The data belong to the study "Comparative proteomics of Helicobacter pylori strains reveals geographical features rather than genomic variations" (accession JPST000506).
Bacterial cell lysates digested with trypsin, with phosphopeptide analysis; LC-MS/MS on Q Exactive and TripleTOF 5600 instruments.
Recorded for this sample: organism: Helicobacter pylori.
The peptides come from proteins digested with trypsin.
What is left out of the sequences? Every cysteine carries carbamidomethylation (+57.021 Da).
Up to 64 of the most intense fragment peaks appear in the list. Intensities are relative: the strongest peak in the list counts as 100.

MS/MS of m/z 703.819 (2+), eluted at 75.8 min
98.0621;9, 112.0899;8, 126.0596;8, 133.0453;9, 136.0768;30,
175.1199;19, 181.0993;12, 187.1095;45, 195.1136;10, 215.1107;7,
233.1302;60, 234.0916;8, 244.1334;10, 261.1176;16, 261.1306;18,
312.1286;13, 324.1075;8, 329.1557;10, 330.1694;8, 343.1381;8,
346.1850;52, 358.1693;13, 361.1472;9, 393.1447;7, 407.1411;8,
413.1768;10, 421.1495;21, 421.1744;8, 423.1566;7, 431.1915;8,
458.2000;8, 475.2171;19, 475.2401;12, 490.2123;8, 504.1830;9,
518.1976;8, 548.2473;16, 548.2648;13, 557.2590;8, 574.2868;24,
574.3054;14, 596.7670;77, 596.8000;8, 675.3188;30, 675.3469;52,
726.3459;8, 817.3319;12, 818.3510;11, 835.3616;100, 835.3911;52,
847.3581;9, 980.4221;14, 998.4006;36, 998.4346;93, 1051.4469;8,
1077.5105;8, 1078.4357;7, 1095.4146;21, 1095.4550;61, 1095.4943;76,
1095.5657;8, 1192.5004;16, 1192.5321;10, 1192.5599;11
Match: DVPPYCTVEGNR
Assignment confidence: almost certain
Could also be: none close
PTMs: only the fixed ones
Molecular formula: C59H91N17O21S
Calculated mass: 1405.6296 Da
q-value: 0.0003
From protein: Acyl-[acyl-carrier-protein]--UDP-N-acetylglucosamine O-acyltransferase (lpxA, O25927)
Residues: 176-187
Order not fixed by the main ion series: D1-V2, G10-N11
Peak annotations: y7 (835.3616), y8 (998.4346), y10++ (596.7670), y9 (1095.4943), y3 (346.1850), y6 (675.3469), a2 (187.1095), imm(Y) (136.0768), y5 (574.2868), y1 (175.1199), y4 (475.2171), y9++ (548.2473), y8-H2O (980.4221), y7-NH3 (818.3510), y3-NH3 (329.1557), y10 (1192.5321), internal PP (195.1136), y5-NH3 (557.2590), y4-NH3 (458.2000)